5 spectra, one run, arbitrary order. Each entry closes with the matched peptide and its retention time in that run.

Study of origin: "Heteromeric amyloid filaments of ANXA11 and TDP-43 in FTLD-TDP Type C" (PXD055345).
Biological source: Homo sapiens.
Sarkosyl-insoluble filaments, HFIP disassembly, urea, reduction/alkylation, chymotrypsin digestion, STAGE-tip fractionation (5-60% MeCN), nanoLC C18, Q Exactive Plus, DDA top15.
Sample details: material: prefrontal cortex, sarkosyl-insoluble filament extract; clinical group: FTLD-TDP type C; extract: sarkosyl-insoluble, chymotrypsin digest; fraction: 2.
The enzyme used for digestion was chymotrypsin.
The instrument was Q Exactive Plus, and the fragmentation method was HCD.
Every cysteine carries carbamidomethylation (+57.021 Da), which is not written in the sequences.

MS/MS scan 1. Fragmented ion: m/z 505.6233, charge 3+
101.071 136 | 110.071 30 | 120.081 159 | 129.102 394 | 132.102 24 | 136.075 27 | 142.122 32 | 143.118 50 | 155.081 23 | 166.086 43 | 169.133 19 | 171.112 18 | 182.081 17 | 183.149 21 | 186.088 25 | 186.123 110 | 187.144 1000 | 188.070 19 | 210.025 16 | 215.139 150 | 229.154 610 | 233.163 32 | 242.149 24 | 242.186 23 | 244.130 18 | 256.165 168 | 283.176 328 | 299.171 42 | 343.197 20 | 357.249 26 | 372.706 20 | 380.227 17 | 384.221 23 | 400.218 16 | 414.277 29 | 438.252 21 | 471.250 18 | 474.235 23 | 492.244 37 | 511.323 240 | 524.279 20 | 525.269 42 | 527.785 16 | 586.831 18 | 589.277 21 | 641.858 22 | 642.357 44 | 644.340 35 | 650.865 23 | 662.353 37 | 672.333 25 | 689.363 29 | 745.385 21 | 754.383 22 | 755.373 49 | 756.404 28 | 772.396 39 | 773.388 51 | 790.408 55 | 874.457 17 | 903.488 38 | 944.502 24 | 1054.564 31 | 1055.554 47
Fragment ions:
m/z 101.071: imm(Q)
m/z 120.081: imm(F)
m/z 132.102: y1
m/z 143.118: int. GL-CO
m/z 155.081: int. PG
m/z 171.112: int. GL
m/z 186.088: int. QG
m/z 186.123: int. GK
m/z 187.144: a2
m/z 215.139: b2
m/z 229.154: y2
m/z 242.149: int. IQ
m/z 242.186: int. LK
m/z 244.130: int. KD
m/z 256.165: y5^2
m/z 283.176: int. PGK
m/z 299.171: int. IQG
m/z 343.197: b3
m/z 357.249: y3
m/z 380.227: y7^2
m/z 384.221: int. TPGK
m/z 400.218: b4
m/z 492.244: int. KDFT
m/z 511.323: y5
m/z 586.831: y11^2
m/z 641.858: y12-H2O^2
m/z 642.357: y12-NH3^2
m/z 650.865: y12^2
m/z 874.457: y8
m/z 903.488: b8
Candidate peptides: {"TIQGLKDFTPGKPL": "99%"}
Eluted at 78.2 min

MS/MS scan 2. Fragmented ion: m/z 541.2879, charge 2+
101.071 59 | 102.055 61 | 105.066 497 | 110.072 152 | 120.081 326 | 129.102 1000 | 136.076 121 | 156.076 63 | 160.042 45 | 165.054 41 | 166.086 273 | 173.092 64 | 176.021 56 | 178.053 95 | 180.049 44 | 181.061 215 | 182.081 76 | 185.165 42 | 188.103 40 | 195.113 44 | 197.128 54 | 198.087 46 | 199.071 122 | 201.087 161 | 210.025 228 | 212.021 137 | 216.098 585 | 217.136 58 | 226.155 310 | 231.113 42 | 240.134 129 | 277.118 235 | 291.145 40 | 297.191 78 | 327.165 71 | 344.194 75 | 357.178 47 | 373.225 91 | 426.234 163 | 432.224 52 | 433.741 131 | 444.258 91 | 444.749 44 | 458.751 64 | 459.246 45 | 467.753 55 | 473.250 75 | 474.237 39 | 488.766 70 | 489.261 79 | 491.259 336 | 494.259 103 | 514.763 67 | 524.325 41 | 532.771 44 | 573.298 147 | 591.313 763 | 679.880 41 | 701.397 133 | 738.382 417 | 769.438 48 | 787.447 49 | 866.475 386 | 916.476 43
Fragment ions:
m/z 101.071: imm(Q)
m/z 102.055: imm(E)
m/z 120.081: imm(F)
m/z 166.086: y1
m/z 173.092: int. AE-CO
m/z 188.103: a2
m/z 198.087: b2-H2O
m/z 199.071: b2-NH3
m/z 201.087: int. AE
m/z 216.098: b2
m/z 226.155: int. PK
m/z 277.118: y2-H2O
m/z 297.191: int. PKA
m/z 327.165: b3-NH3
m/z 344.194: b3
m/z 373.225: int. KFP
m/z 426.234: int. PKAE
m/z 433.741: y7^2
m/z 444.258: int. FPKA
m/z 458.751: b8^2
m/z 473.250: b4-H2O
m/z 474.237: b4-NH3
m/z 488.766: y8-H2O^2
m/z 489.261: y8-NH3^2
m/z 491.259: b4
m/z 494.259: y4
m/z 532.771: parent-NH3^2
m/z 573.298: y5-H2O
m/z 591.313: y5
m/z 738.382: y6
m/z 769.438: b7-H2O
m/z 787.447: b7
m/z 866.475: y7
Candidate peptides: {"SQKFPKAEF": "99%"}
Eluted at 42.9 min

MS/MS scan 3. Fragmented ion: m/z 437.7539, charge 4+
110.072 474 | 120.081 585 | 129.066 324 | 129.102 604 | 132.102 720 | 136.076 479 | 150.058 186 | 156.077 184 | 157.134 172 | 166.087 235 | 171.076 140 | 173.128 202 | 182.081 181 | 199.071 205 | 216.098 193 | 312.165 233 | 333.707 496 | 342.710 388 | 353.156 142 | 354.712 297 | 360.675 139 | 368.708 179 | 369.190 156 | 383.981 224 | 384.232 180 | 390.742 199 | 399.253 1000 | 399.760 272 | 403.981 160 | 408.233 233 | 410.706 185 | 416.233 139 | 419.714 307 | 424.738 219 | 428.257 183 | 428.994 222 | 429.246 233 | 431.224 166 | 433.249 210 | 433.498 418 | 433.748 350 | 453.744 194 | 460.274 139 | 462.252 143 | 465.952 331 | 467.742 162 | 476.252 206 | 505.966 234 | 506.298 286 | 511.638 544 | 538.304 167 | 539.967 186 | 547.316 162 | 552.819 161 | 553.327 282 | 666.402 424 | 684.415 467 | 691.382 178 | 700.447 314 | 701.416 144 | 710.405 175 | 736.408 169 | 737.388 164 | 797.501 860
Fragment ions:
m/z 110.072: imm(H)
m/z 132.102: y1
m/z 199.071: b2-NH3
m/z 216.098: b2
m/z 353.156: b3
m/z 360.675: b6-NH3^2
m/z 369.190: b6^2
m/z 383.981: y13^4
m/z 384.232: y13^4 isotope
m/z 390.742: y7-NH3^2
m/z 399.253: y7^2
m/z 410.706: b7-H2O^2
m/z 419.714: b7^2
m/z 428.257: y11^3
m/z 433.249: parent-H2O^4
m/z 433.498: parent-NH3^4
m/z 433.748: parent-NH3^4 isotope
m/z 465.952: y12^3
m/z 467.742: b8-NH3^2
m/z 476.252: b8^2
m/z 511.638: y13^3
m/z 666.402: int. PGLRNK
m/z 700.447: y6
m/z 797.501: y7
Candidate peptides: {"TNHIRDTLPGLRNKL": "99%"}
Eluted at 53.3 min

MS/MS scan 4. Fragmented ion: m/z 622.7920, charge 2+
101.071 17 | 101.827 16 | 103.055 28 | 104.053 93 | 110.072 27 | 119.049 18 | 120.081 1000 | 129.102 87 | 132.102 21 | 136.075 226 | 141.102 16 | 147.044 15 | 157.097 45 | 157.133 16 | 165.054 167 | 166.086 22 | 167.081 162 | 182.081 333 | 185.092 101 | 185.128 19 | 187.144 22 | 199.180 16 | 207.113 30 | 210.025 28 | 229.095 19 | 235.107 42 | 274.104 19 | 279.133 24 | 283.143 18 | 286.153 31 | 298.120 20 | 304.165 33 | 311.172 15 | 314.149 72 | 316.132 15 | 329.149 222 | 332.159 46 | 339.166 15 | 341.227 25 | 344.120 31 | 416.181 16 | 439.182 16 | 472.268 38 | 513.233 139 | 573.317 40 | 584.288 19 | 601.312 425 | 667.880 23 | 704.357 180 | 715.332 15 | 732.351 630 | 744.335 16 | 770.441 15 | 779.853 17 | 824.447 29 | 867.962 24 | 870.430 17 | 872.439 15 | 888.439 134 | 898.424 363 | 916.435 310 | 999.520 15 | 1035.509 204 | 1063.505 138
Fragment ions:
m/z 104.053: imm(M)
m/z 120.081: imm(F)
m/z 136.075: imm(Y)
m/z 157.097: int. PS-CO
m/z 157.133: int. AI-CO
m/z 167.081: int. PS-H2O
m/z 182.081: y1
m/z 185.092: int. PS
m/z 185.128: int. AI
m/z 207.113: int. SF-CO
m/z 235.107: int. SF
m/z 298.120: int. MPS-H2O
m/z 314.149: int. PSF-H2O
m/z 316.132: int. MPS
m/z 329.149: y2
m/z 332.159: int. PSF
m/z 341.227: b3
m/z 416.181: y3
m/z 472.268: b4
m/z 513.233: y4
m/z 573.317: a5
m/z 584.288: b5-NH3
m/z 601.312: b5
m/z 704.357: a6
m/z 715.332: b6-NH3
m/z 732.351: b6
m/z 888.439: a8
m/z 898.424: b8-H2O
m/z 916.435: b8
m/z 1035.509: a9
m/z 1063.505: b9
Candidate peptides: {"RAIMEMPSFY": "99%"}
Eluted at 92.8 min

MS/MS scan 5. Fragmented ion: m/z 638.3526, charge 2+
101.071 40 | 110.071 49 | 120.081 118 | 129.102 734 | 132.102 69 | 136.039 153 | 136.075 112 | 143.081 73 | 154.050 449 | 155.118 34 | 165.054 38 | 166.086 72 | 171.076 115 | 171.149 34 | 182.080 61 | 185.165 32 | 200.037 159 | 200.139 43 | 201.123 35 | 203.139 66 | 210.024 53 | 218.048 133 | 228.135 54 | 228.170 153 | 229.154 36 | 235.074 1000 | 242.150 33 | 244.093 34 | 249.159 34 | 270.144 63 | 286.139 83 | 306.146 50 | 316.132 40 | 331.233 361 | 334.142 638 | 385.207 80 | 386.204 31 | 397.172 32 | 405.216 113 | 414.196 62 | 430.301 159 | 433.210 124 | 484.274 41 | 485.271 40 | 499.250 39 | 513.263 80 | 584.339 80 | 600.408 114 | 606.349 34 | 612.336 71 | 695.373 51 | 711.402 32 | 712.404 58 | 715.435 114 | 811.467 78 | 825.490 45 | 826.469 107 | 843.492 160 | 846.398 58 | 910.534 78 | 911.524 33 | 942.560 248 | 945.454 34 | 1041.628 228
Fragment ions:
m/z 101.071: imm(Q)
m/z 132.102: y1
m/z 171.076: b2-CH4SO
m/z 200.139: int. KA
m/z 203.139: y2
m/z 228.135: int. VQ
m/z 228.170: int. VK
m/z 235.074: b2
m/z 244.093: int. QD
m/z 270.144: b3-CH4SO
m/z 286.139: int. DGI
m/z 306.146: a3
m/z 316.132: b3-H2O
m/z 331.233: y3
m/z 334.142: b3
m/z 385.207: int. DGIV
m/z 405.216: a4
m/z 414.196: int. QDGI
m/z 430.301: y4
m/z 433.210: b4
m/z 600.408: y6
m/z 606.349: parent-CH4SO^2
m/z 715.435: y7
m/z 826.469: y8-NH3
m/z 843.492: y8
m/z 846.398: b8
m/z 942.560: y9
m/z 1041.628: y10
Candidate peptides: {"SM[Oxidation]VVQDGIVKAL": "99%"}
Eluted at 74.5 min